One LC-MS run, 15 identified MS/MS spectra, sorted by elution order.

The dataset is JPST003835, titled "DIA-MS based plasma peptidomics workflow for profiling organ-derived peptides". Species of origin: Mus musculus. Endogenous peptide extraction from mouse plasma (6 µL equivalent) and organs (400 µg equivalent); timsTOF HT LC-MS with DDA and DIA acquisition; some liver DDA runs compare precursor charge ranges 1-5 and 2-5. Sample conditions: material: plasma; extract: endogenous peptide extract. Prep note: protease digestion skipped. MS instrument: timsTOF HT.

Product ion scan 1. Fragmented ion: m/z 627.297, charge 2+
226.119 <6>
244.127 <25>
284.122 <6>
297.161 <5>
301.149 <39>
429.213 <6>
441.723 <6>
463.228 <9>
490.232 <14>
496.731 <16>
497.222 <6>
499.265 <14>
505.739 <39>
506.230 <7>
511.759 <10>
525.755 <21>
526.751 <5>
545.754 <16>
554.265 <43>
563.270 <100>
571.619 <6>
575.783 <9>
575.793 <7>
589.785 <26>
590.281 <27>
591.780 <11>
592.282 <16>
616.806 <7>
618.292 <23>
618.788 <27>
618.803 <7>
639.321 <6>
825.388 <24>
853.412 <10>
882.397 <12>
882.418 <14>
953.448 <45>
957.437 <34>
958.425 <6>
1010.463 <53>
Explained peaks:
mz,ion
226.12,b3
244.13,y3
297.16,b4
301.15,y4
429.21,y5
496.73,b11-H2O++
497.22,b11-NH3++
505.74,b11++
506.23,y11-NH3++
545.75,b12-NH3++
554.27,b12++
563.27,y12++
589.79,b13++
590.28,b13++ isotope
591.78,y13++
618.29,p-H2O++
618.79,p-NH3++
639.32,b7
825.39,b9
882.40,y9-H2O
953.45,b10
957.44,y10
1010.46,b11
Candidate sequences: {"AGPAGERGEQGPAG": "99%"}
Calculated mass: 1252.5796 Da
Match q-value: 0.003
Organism: Mus musculus

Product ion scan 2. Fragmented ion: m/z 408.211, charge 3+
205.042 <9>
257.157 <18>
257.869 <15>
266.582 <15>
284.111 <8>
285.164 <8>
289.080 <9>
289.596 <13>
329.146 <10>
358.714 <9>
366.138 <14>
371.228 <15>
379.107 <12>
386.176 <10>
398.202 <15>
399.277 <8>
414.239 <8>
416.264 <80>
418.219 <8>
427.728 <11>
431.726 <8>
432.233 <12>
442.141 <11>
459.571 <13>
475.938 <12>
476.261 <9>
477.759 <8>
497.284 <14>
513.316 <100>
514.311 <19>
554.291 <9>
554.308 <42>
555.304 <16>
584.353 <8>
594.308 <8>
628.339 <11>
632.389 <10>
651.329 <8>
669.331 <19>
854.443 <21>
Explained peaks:
mz,ion
398.20,internal-PGKD
427.73,y9++
476.26,y10++
497.28,y5
554.29,b6
554.31,y6
651.33,y7-H2O
669.33,b7
854.44,y9
Candidate sequences: {"DGVPGKDGPRGPA": "90%"}
Calculated mass: 1221.6102 Da
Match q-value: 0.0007
Organism: Mus musculus

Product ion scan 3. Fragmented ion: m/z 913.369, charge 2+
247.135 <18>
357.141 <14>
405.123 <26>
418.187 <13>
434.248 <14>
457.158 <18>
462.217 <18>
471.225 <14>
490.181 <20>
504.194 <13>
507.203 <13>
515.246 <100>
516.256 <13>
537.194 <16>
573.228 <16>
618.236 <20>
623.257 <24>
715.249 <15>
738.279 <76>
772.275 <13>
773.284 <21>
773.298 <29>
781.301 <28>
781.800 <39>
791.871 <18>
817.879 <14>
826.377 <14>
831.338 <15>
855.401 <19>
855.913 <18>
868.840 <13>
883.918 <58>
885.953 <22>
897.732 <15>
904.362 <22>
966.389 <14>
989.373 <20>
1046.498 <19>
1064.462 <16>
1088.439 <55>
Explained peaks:
mz,ion
357.14,b4-H2O
405.12,internal-DSSD
490.18,b5
618.24,b6
623.26,y6
715.25,b7-NH3
738.28,y7
904.36,p-H2O++
966.39,y9
989.37,b9
1088.44,b10
Candidate sequences: {"ADSTDQNQEVDSSDSVE": "90%"}
Calculated mass: 1824.7133 Da
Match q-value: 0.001
Organism: Mus musculus

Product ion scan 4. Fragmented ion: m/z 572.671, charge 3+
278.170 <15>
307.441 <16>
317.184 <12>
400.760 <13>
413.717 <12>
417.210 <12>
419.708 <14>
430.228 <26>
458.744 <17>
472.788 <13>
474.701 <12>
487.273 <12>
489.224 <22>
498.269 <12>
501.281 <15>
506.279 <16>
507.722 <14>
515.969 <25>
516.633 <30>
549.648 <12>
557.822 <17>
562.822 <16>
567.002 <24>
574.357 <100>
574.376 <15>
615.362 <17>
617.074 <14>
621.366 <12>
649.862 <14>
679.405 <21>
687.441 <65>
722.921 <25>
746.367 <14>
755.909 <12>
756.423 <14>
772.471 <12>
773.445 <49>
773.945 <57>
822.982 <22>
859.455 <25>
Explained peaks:
mz,ion
317.18,internal-TSK
400.76,y7++
458.74,b9++
506.28,b10-H2O++
515.97,y14+++
562.82,b11-H2O++
567.00,p-NH3+++
574.36,y5
615.36,y11++
679.41,y12++
687.44,y6
722.92,y13++
773.45,y14++
773.95,y14++ isotope
822.98,y15++
Candidate sequences: {"AVTSKGDKELLIGKEK": "99%"}
Calculated mass: 1714.9829 Da
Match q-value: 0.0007

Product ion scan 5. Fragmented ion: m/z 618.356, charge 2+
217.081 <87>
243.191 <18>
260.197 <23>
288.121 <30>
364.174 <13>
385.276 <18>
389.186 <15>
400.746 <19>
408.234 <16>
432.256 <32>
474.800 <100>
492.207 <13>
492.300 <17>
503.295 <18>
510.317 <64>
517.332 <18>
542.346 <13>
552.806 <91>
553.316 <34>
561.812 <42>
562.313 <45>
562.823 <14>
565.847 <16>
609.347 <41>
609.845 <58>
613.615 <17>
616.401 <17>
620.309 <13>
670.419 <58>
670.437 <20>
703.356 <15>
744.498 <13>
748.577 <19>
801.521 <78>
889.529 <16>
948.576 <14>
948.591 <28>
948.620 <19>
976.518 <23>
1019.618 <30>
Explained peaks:
mz,ion
217.08,b2
260.20,y2
288.12,b3
474.80,y8++
492.21,b5
510.32,y9++
517.33,y4
552.81,b10++
609.35,p-H2O++
609.85,p-NH3++
616.40,y5
620.31,b6
744.50,y6
801.52,y7
948.59,y8
976.52,b9
1019.62,y9
Candidate sequences: {"SEAFGKVKEKL": "99%"}
Calculated mass: 1234.6921 Da
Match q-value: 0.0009
Organism: Mus musculus

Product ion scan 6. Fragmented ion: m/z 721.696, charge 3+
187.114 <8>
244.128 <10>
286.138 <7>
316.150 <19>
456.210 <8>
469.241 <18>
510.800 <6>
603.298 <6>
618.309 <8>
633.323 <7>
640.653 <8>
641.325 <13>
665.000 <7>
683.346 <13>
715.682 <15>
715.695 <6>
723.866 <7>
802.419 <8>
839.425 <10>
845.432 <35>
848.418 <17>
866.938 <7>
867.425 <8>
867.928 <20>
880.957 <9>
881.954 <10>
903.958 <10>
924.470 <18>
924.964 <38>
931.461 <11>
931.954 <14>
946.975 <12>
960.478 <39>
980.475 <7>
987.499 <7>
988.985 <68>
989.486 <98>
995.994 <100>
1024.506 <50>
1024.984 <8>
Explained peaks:
mz,ion
244.13,y3
316.15,b3
456.21,b5-H2O
469.24,y6
715.70,p-H2O+++
845.43,y18++
880.96,y19++
924.47,y20++
924.96,b19++
960.48,b20++
980.48,y21-NH3++
988.99,y21++
989.49,y21++ isotope
995.99,b21++
1024.51,b22++
Candidate sequences: {"SVESASGETLHSPKVGQPGAAGP": "90%"}
Calculated mass: 2162.0604 Da
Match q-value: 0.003
Organism: Mus musculus

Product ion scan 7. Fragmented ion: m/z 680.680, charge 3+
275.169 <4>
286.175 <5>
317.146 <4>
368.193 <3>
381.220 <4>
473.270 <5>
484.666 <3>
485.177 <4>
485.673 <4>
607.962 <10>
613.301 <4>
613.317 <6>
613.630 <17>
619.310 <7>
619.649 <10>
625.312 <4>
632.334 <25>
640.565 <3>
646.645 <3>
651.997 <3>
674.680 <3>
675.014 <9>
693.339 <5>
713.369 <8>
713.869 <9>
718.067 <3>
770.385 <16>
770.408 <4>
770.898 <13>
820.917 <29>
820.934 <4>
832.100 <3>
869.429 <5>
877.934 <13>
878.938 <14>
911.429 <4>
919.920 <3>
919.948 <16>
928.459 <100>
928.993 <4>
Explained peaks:
mz,ion
275.17,y2
286.18,b3
317.15,internal-TNT
381.22,y6++
619.31,y16+++
619.65,y16+++ isotope
674.68,p-H2O+++
675.01,p-NH3+++
713.37,y12++
713.87,y12++ isotope
770.39,y13++
820.92,y14++
869.43,y15-NH3++
877.93,y15++
919.95,y16-NH3++
928.46,y16++
Candidate sequences: {"AITNTNYGICLDSRRSKQ": "90%"}
Calculated mass: 2039.0218 Da
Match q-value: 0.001
Organism: Mus musculus

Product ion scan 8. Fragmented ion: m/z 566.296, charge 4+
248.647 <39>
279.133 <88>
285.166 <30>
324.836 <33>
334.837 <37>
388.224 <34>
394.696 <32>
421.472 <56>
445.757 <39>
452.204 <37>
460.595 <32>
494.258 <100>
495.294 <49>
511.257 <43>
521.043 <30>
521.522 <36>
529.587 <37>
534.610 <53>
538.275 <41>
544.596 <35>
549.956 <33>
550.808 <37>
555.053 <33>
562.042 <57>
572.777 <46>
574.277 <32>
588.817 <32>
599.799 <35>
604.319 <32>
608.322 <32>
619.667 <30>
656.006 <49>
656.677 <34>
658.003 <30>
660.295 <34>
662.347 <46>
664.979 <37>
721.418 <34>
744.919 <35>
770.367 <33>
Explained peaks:
mz,ion
279.13,y2
285.17,b2
445.76,y7++
495.29,y8++
550.81,y9-H2O++
572.78,b9++
Candidate sequences: {"RQEMNKDLEEVKQKVQPY": "90%"}
Calculated mass: 2261.1474 Da
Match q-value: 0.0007
Organism: Mus musculus

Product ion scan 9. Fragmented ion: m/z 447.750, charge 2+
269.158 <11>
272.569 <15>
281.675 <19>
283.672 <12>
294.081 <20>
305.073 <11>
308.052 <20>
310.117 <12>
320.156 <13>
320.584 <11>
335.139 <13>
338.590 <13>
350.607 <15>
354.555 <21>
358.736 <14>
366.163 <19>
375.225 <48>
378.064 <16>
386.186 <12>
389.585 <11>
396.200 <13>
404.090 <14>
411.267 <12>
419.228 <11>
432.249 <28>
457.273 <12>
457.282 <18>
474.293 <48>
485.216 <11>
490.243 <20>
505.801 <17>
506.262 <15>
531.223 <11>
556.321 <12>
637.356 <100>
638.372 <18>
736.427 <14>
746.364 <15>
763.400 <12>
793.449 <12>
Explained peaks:
mz,ion
375.23,y3
419.23,internal-GVYV
474.29,y4
506.26,internal-YVKD
637.36,y5
736.43,y6
763.40,b7
793.45,y7
Candidate sequences: {"TGVYVKDL": "99%"}
Calculated mass: 893.4858 Da
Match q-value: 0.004
Organism: Mus musculus

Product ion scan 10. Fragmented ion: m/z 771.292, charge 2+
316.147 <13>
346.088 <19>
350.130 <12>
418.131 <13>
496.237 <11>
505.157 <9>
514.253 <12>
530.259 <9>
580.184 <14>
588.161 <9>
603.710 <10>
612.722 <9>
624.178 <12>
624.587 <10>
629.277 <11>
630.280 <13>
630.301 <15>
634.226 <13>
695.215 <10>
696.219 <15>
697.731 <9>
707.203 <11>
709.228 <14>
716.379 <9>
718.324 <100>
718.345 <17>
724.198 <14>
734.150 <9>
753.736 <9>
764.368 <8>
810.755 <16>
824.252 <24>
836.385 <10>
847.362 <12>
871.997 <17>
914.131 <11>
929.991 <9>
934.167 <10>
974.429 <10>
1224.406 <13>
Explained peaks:
mz,ion
316.15,internal-DSL
346.09,internal-DDD
580.18,b5
629.28,internal-PTDSLD
695.22,b6
718.32,y7
824.25,b7
847.36,y8
1224.41,b11
Candidate sequences: {"ADDDYDEPTDSLDA": "90%"}
Calculated mass: 1540.5689 Da
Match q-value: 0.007
Organism: Mus musculus

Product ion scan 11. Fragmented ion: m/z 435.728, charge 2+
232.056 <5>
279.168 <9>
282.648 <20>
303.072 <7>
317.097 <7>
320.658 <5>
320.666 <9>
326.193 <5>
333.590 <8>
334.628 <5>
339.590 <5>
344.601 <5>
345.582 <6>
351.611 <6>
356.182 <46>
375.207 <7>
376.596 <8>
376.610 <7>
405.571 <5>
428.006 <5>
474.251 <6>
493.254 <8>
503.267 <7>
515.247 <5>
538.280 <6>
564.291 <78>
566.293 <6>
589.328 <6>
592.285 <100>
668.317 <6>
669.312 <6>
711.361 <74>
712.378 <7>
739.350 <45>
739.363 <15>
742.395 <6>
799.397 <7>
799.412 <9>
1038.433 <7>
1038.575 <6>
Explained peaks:
mz,ion
279.17,y2
564.29,a6
592.29,b6
711.36,a7
739.35,b7
742.40,y6
799.41,y7
Candidate sequences: {"AGSRGYFL": "95%"}
Calculated mass: 869.4396 Da
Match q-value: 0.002
Organism: Mus musculus

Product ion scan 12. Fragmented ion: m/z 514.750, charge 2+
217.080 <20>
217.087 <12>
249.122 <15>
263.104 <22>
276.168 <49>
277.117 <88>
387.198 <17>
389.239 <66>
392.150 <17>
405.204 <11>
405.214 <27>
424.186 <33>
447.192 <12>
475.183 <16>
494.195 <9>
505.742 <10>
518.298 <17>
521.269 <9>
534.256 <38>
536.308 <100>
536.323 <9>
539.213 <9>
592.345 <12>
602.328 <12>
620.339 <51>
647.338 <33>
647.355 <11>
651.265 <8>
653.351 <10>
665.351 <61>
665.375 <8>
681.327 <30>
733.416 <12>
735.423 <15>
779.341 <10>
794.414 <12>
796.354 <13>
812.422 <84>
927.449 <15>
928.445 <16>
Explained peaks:
mz,ion
217.08,b2
249.12,internal-FE-CO
263.10,internal-DF
276.17,internal-FK
277.12,internal-FE
389.24,y3
405.21,internal-EFK
424.19,internal-FEF
475.18,b4-H2O
505.74,p-H2O++
518.30,y4-H2O
534.26,internal-EFKE
536.31,y4
539.21,internal-DFEF
647.34,y5-H2O
665.35,y5
794.41,y6-H2O
812.42,y6
927.45,y7
928.45,y7 isotope
Candidate sequences: {"TDFEFKEL": "99%"}
Calculated mass: 1027.4862 Da
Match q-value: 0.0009
Organism: Mus musculus

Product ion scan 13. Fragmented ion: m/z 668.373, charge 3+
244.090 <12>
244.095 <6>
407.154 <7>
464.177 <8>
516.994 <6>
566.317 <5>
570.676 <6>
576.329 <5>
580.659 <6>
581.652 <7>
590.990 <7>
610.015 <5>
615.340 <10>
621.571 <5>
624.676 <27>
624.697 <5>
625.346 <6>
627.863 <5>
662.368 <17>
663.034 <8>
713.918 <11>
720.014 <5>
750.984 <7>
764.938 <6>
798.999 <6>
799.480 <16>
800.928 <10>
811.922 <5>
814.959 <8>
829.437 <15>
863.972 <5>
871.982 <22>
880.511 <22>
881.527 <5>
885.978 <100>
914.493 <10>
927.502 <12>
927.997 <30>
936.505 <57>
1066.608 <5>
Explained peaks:
mz,ion
244.10,b2
407.15,b3
464.18,b4
566.32,y5
662.37,p-H2O+++
713.92,y12++
800.93,b13++
829.44,b14++
871.98,y15-NH3++
880.51,y15++
885.98,b15++
927.50,b16-H2O++
928.00,b16-NH3++
936.51,b16++
Candidate sequences: {"DQYGLKTAYKRIYGITI": "99%"}
Calculated mass: 2002.0888 Da
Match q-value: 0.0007

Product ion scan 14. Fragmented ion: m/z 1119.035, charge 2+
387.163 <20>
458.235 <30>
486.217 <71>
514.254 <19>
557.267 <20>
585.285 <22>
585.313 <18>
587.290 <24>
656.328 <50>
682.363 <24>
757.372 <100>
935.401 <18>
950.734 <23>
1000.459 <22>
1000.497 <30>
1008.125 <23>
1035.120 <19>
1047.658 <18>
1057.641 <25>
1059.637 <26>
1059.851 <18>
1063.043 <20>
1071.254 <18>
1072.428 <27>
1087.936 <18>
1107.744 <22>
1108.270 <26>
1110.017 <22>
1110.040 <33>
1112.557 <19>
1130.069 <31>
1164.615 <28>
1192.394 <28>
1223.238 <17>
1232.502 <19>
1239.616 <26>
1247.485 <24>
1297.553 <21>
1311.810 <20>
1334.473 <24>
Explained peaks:
mz,ion
486.22,b5
585.29,b6
656.33,b7
682.36,y7
757.37,b8
1000.46,b11
1110.02,p-H2O++
Candidate sequences: {"AAEDVVATGADPSELEGGGLLHE": "90%"}
Calculated mass: 2236.0495 Da
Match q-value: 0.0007
Organism: Mus musculus

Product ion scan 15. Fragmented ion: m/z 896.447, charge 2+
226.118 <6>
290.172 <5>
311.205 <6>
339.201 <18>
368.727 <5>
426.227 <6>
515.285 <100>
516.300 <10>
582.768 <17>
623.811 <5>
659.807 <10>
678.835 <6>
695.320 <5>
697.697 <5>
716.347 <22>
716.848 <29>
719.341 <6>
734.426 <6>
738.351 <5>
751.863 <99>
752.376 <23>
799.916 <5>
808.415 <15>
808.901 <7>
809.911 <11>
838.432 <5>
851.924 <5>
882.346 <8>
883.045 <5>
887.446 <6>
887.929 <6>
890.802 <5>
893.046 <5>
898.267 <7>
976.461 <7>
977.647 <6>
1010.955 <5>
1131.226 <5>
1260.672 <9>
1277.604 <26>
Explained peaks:
mz,ion
226.12,internal-PGA
290.17,y3
339.20,internal-LPGA
515.29,y6
582.77,b12++
678.84,b14-H2O++
716.35,b15++
716.85,b15++ isotope
738.35,y16-NH3++
751.86,b16++
808.42,b17++
851.92,b18++
887.45,p-H2O++
887.93,p-NH3++
1277.60,b13
Candidate sequences: {"DALANAAGHLDDLPGALSA": "90%"}
Calculated mass: 1790.8799 Da
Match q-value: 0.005